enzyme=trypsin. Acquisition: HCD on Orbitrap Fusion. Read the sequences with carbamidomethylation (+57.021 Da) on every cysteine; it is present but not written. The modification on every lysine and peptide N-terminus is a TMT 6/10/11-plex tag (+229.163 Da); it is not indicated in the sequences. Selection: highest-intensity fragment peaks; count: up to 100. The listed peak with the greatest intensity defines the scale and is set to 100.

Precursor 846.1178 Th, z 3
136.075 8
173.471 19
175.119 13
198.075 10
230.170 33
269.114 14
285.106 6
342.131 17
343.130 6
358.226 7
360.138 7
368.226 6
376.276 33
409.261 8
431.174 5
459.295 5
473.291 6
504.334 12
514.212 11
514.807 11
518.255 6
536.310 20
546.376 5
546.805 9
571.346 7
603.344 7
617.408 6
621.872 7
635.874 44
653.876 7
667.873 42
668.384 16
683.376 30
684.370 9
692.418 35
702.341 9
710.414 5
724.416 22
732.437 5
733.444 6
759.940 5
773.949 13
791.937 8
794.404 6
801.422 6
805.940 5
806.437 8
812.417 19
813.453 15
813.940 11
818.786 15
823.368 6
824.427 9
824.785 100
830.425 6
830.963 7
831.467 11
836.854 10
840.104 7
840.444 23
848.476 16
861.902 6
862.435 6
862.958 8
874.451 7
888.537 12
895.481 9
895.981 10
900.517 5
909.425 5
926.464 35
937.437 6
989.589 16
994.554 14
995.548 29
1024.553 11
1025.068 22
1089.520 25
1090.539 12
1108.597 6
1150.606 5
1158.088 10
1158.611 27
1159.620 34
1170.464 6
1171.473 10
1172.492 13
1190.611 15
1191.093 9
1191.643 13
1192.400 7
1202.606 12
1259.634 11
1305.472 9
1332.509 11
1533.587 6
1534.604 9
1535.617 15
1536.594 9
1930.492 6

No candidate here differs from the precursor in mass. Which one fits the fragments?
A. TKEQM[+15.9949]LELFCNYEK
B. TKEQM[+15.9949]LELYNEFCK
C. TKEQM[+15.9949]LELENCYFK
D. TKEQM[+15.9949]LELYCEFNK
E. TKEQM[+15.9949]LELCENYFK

Choose B, TKEQM[+15.9949]LELYNEFCK. How many b and y ions does each candidate match? 10 for A, 15 for B, 9 for C, 11 for D and 9 for E.

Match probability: 99%
Matched peaks:
y1 376.276
y2 536.310
y3 683.376
y4 812.417
y5 926.464
y6 1089.520
y7 1202.606
b3 2+ 409.261
b4 2+ 473.291
b5 2+ 546.805
b6 2+ 603.344
b7 2+ 667.873
b8 2+ 724.416
b9 2+ 805.940
b10 2+ 862.958
y4-H2O 794.404
y5-NH3 909.425
precursor-CH4SO 3+ 824.785
precursor-H2O 3+ 840.104
precursor-NH3 3+ 840.444
immonium Y 136.075
intact tag 230.170
b9 2+ iso1 806.437